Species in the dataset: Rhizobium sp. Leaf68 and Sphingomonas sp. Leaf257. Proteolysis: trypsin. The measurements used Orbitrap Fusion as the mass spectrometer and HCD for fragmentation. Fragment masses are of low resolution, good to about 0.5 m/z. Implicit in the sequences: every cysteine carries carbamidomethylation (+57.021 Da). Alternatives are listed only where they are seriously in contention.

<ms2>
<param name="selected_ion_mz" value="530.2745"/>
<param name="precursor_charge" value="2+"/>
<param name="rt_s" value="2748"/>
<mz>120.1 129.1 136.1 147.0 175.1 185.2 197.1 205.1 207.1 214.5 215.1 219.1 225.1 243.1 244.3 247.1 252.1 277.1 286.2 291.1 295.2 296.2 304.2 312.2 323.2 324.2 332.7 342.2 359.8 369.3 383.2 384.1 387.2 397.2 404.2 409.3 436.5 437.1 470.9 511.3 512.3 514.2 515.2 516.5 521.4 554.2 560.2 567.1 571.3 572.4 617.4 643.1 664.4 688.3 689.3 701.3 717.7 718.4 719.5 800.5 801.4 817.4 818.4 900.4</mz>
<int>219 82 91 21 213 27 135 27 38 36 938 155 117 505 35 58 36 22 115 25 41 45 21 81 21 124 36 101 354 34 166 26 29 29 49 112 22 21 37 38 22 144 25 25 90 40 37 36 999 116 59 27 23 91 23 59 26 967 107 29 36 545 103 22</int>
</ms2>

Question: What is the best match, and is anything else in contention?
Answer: EIVFGMAHR [99%]

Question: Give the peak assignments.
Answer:
ion	m/z
y1	175.1
y2	312.2
y3	383.2
y4	514.2
y5	571.3
y5^2	286.2
y6	718.4
y6^2	359.8
y7	817.4
y7^2	409.3
b2	243.1
b3	342.2
y2-17	295.2
y5-17	554.2
y6-17	701.3
y7-17	800.5
b2-18	225.1
b3-18	324.2
a2	215.1
precursor-18^2	521.4
imm. F	120.1
y3 isotope	384.1
y4 isotope	515.2
y5 isotope	572.4
y6 isotope	719.5
y7 isotope	818.4

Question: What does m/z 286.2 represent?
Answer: For m/z 286.2, the assignment is y5^2: the last 5 residues (GMAHR), charge 2+.

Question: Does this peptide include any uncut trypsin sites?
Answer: Zero.

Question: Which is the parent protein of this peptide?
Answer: 2-oxoglutarate dehydrogenase E1 component (HKX05_14810, A0A7Y7UR48, Sphingomonas sanguinis), residues 280 to 288; it is shared, with other genes numbering 2.

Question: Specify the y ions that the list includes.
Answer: y1, y2, y3, y4, y5, y6 and y7.